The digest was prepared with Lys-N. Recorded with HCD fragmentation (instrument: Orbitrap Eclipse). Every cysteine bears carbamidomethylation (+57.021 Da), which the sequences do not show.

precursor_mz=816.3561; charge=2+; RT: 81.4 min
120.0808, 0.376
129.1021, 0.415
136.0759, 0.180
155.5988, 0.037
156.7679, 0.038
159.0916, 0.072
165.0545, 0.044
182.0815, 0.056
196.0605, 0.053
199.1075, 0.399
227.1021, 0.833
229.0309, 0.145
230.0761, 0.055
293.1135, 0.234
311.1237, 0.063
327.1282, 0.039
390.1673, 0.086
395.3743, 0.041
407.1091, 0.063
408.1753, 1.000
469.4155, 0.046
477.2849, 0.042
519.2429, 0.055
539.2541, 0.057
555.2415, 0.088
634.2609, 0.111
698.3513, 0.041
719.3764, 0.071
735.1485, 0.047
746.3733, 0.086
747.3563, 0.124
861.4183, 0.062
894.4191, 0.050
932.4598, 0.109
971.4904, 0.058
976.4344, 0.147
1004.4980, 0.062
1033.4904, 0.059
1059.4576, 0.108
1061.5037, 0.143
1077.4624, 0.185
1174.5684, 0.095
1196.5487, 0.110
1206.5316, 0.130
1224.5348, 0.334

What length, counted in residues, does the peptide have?
It contains 13 residues.

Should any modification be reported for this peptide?
No, none to report.

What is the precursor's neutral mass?
Take the m/z, subtract 1.00728, multiply what remains by 2, and you get 1630.698 Da.

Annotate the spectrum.
* 182.08 = y1
* 311.12 = y2
* 408.18 = y3
* 555.24 = y4
* 519.24 = b4
* 634.26 = b5
* 747.36 = b6
* 976.43 = b8
* 1077.46 = b9
* 1224.53 = b10
* 293.11 = y2-H2O
* 390.17 = y3-H2O
* 1059.46 = b9-H2O
* 1206.53 = b10-H2O
* 1196.55 = a10
* 199.11 = internal-PE-CO
* 227.10 = internal-PE
* 230.08 = internal-ND
* 120.08 = immonium F
* 136.08 = immonium Y

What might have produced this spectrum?
KVCMDLNDTFPEY - 0.99

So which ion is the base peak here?
That peak, m/z 408.1753, is y3: the last 3 residues (PEY), charge 1+.

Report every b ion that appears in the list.
b4, b5, b6, b8, b9 and b10.

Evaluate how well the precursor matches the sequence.
Expected m/z 816.3576; deviation -1.9 ppm.